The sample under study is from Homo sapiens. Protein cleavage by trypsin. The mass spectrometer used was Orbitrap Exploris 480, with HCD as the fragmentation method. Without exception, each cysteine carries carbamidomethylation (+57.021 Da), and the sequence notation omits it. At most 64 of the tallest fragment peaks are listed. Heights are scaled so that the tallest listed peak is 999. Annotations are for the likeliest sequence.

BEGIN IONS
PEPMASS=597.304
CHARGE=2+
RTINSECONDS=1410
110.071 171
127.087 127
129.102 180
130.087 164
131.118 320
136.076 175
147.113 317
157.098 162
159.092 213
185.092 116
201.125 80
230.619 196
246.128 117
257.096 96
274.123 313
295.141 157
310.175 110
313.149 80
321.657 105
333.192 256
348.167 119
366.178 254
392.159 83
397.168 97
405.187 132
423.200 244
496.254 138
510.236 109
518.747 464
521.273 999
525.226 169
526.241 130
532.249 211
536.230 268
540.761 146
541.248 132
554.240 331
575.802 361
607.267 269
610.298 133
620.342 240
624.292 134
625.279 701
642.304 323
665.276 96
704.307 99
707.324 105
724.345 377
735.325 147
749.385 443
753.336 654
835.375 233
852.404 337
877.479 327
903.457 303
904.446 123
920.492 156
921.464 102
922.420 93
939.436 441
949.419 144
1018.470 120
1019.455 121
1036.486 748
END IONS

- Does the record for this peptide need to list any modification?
  Yes, this peptide has carbamylation on K3.

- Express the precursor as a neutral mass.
  In daltons, 1192.593, from (m/z − 1.00728) × 2.

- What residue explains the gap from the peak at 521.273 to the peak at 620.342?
  The observed gap, 99.069, agrees with the residue mass of valine (V), 99.068.

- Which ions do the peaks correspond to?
  * 129.102 = y1-H2O
* 130.087 = y1-NH3
* 136.076 = Y immonium
* 147.113 = y1
* 246.128 = a2
* 274.123 = b2
* 310.175 = y2
* 521.273 = y4
* 532.249 = y8-NH3 2+
* 540.761 = y8 2+
* 620.342 = y5
* 749.385 = y6
* 903.457 = y7-NH3
* 920.492 = y7

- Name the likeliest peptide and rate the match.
  LCK[Carbamyl]EVPNYK (prob. 0.90)

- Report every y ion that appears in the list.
  y1, y2, y4, y5, y6, y7 and y8.